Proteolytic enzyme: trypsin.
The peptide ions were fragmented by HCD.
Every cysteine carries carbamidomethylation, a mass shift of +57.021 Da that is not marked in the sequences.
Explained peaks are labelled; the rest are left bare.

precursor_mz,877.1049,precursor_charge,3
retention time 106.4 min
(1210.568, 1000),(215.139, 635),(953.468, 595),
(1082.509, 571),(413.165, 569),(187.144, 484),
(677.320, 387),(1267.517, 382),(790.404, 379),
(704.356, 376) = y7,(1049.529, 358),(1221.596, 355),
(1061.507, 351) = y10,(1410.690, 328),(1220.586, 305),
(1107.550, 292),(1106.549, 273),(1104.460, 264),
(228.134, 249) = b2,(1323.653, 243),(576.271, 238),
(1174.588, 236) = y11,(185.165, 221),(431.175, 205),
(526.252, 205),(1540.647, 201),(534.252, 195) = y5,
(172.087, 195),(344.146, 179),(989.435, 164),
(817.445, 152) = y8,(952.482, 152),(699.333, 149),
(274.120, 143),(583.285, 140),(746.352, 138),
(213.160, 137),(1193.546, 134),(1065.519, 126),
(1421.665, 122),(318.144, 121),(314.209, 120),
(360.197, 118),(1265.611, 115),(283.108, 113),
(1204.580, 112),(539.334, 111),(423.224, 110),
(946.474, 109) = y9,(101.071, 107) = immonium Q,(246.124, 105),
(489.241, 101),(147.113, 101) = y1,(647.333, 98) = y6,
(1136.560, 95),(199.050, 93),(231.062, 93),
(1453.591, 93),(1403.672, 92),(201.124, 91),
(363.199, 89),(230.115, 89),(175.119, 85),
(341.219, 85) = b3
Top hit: INLQGEDASLGQTQLDELGINSGEK
Confidence: highly likely, 90%
PTMs: none
Theoretical neutral mass: 2628.2879 Da
Error: +1.9 ppm
Share of listed intensity explained: 14%
Bond coverage: 10 of 24
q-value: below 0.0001
Further peaks fit a co-eluting peptide: DDISIQEYLTSEANR (2+, m/z 877.42): 175.119 -> y1; 231.062 -> b2; 344.146 -> b3; 360.197 -> y3; 431.175 -> b4; 489.241 -> y4; 576.271 -> y5; 677.320 -> y6; 790.404 -> y7; 953.468 -> y8; 1082.509 -> y9; 1210.568 -> y10; 1323.653 -> y11; 1410.690 -> y12